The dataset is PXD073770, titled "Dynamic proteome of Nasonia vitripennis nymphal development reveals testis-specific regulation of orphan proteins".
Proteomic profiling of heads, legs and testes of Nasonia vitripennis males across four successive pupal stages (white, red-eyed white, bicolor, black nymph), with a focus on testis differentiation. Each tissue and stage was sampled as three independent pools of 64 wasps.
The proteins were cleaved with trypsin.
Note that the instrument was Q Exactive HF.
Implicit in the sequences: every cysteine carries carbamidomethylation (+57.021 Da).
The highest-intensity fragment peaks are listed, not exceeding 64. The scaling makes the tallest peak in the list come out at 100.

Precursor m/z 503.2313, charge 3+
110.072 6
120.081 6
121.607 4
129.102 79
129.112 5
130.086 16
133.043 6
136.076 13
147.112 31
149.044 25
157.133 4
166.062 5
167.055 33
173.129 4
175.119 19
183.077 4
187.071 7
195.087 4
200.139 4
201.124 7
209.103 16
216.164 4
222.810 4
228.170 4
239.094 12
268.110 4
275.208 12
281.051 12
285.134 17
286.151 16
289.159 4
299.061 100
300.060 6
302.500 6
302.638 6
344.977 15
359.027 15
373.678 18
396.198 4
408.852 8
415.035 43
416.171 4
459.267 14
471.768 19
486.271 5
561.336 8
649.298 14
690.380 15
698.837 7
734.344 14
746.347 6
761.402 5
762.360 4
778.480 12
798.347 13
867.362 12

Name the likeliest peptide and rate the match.
FHMGNCAENTAKK
Estimated probability: 0.99

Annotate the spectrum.
imm(H): 110.07
imm(F): 120.08
y1-H2O: 129.10
y1-NH3: 130.09
imm(C(cam)): 133.04
y1: 147.11
y2: 275.21
b2: 285.13
b3: 416.17
y5: 561.34
y6: 690.38
y7: 761.40